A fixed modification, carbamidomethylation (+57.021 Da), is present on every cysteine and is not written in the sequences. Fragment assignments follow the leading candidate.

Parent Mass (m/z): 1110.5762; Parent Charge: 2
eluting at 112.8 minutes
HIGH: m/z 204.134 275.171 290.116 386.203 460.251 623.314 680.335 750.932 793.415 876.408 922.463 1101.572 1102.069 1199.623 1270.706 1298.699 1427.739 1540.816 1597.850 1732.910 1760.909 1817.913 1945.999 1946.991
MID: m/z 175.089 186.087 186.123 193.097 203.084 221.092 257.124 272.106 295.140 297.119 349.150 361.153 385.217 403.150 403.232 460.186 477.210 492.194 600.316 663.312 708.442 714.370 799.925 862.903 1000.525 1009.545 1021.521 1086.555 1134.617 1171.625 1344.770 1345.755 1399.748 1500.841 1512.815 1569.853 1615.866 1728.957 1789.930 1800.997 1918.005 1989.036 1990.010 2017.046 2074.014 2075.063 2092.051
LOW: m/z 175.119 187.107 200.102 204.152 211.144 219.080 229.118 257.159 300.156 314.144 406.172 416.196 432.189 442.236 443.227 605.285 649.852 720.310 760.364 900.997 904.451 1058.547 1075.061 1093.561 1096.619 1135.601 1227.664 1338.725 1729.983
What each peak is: {"y2 +GK": 204.134, "y3 +A": 275.171, "y4 +Q": 403.232, "y5 +G": 460.251, "y6 +Y": 623.314, "y7 +G": 680.335, "y8 +I": 793.415, "y9 +E": 922.463, "y10 +V": 1021.521, "y11 +L": 1134.617, "y13 +PL": 1344.770, "y14 +R": 1500.841, "y14²⁺": 750.932, "y15 +D": 1615.866, "y16 +I": 1728.957, "y19²⁺ +SMA": 1009.545, "y20²⁺ +M": 1075.061, "b2 +AM": 203.084, "b3 +S": 290.116, "b5 +MA": 492.194, "b6 +I": 605.285, "b7 +D": 720.310, "b8 +R": 876.408, "b10 +PL": 1086.555, "b11 +L": 1199.623, "b11²⁺": 600.316, "b12 +V": 1298.699, "b12²⁺": 649.852, "b13 +E": 1427.739, "b13²⁺": 714.370, "b14 +I": 1540.816, "b15 +G": 1597.850, "b16 +Y": 1760.909, "b17 +G": 1817.913, "b18 +Q": 1945.999, "b19 +A": 2017.046, "b20 +G": 2074.014, "y2-H2O": 186.123, "y2-NH3": 187.107, "y3-H2O": 257.159, "y4-H2O": 385.217, "y4-NH3": 386.203, "y5-NH3": 443.227, "y7-NH3": 663.312, "y9-H2O": 904.451, "y15-NH3²⁺": 799.925, "y19-H2O²⁺": 1000.525, "b3-H2O": 272.106, "b4-H2O": 403.150, "a2": 175.089, "a10": 1058.547, "a11": 1171.625, "a12": 1270.706, "a13": 1399.748, "a15": 1569.853, "a16": 1732.910, "a17": 1789.930, "a19": 1989.036, "p-H2O²⁺": 1101.572, "p-NH3²⁺": 1102.069, "int. GQ": 186.087, "int. GY-CO": 193.097, "int. QA": 200.102, "int. PL": 211.144, "int. MS": 219.080, "int. GY": 221.092, "int. ID": 229.118, "int. GQA": 257.124, "int. AID": 300.156, "int. GQAG": 314.144, "int. YGQ": 349.150, "int. GYGQ": 406.172, "b18 iso1": 1946.991}
Assignment: AMSMAIDRPLLVEIGYGQAGK
Confidence in the match: secure
Molecular formula: C97H162N26O29S2
Precursor error: -2.9 ppm
Explained intensity: 88%
Bonds covered: 18 of 20
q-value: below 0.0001
Protein match: Peptide/opine/nickel uptake family ABC transporter, periplasmic substrate-binding protein (SPO2814, Q5LPN4)
Position in protein: 328-348
Neutral mass: 2219.138 Da

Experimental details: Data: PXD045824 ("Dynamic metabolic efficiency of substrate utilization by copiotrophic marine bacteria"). The study's record names Alteromonas macleodii and Ruegeria pomeroyi DSS-3. Experimental condition: strain: DSS-3; material: cells; medium: acetate. Digestion enzyme: trypsin. Which instrument? Orbitrap Fusion.